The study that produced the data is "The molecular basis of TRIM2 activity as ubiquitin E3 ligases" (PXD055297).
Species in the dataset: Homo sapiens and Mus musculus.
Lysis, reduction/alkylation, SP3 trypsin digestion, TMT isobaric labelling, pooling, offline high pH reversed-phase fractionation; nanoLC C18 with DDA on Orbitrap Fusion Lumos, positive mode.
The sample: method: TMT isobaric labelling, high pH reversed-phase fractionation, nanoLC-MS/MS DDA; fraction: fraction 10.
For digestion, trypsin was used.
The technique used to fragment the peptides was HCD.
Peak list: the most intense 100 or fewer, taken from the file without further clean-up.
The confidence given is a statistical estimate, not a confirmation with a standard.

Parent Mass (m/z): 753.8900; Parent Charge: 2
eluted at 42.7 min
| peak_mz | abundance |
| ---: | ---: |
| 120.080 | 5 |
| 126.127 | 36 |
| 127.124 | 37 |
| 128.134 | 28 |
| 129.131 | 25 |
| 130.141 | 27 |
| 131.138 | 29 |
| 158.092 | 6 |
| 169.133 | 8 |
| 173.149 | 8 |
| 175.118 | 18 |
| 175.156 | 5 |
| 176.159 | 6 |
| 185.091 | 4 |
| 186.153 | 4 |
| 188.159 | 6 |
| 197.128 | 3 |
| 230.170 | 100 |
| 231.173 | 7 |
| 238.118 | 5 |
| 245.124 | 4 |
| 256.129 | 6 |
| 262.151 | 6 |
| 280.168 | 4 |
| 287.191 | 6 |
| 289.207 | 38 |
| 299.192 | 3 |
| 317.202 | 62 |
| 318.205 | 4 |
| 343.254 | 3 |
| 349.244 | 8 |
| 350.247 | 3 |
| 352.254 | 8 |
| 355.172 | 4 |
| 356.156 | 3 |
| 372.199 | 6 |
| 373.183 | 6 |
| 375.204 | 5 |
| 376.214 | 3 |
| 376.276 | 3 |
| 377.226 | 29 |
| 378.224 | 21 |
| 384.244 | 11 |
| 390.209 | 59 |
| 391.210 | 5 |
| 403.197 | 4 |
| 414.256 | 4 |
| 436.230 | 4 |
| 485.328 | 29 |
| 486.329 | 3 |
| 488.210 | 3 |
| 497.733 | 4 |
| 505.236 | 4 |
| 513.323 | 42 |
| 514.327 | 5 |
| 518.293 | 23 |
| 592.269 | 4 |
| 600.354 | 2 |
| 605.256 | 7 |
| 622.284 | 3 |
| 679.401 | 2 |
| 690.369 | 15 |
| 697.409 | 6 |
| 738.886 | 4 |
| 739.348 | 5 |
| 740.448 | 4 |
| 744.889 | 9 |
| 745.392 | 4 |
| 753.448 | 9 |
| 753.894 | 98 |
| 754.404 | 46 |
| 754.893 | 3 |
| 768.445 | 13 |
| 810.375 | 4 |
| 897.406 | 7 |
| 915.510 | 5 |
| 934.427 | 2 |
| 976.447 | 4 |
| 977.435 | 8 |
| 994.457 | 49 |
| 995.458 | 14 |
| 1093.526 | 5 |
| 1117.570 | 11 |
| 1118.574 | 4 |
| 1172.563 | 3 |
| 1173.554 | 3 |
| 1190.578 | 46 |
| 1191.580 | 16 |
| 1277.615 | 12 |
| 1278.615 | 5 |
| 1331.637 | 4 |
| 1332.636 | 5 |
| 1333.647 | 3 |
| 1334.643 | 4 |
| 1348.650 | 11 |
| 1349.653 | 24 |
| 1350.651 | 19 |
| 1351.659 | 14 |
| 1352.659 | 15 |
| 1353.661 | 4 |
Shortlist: {"[TMT6plex]-SPVPSAFSDQSR": "99%"}
Mods: a TMT 6/10/11-plex tag on the N-terminus | Theoretical neutral mass: 1505.7677 Da | Precursor mass error: -1.5 ppm | Intensity explained: 72% | Bond coverage: 11 of 11 | Measured neutral mass: 1505.765 Da | Residues whose order the peaks leave open: none
Peak labels:
mz,ion
120.080,Imm-F
126.127,reporter ion
127.124,reporter ion
128.134,reporter ion
129.131,reporter ion
130.141,reporter ion
131.138,reporter ion
158.092,y1-NH3+
169.133,int. PV-CO
175.118,y1+
185.091,int. PS
197.128,int. PV
230.170,tag ion
231.173,tag ion M+1
238.118,int. PSA-H2O
245.124,y2-NH3+
256.129,int. PSA
262.151,y2+
289.207,a1+
317.202,b1+
318.205,b1+ M+1
372.199,y3-H2O+
373.183,y3-NH3+
390.209,y3+
391.210,y3+ M+1
403.197,int. PSAF
414.256,b2+
485.328,a3+
486.329,a3+ M+1
488.210,y4-NH3+
497.733,y9++
505.236,y4+
513.323,b3+
514.327,b3+ M+1
592.269,y5+
605.256,int. PSAFSD
679.401,b5-H2O+
697.409,b5+
740.448,a6+
744.889,precursor-H2O++
745.392,precursor-H2O++ M+1
753.894,precursor++
768.445,b6+
810.375,y7+
897.406,y8+
915.510,b7+
976.447,y9-H2O+
977.435,y9-NH3+
994.457,y9+
995.458,y9+ M+1
1093.526,y10+
1117.570,b9+
1118.574,b9+ M+1
1172.563,y11-H2O+
1173.554,y11-NH3+
1190.578,y11+
1191.580,y11+ M+1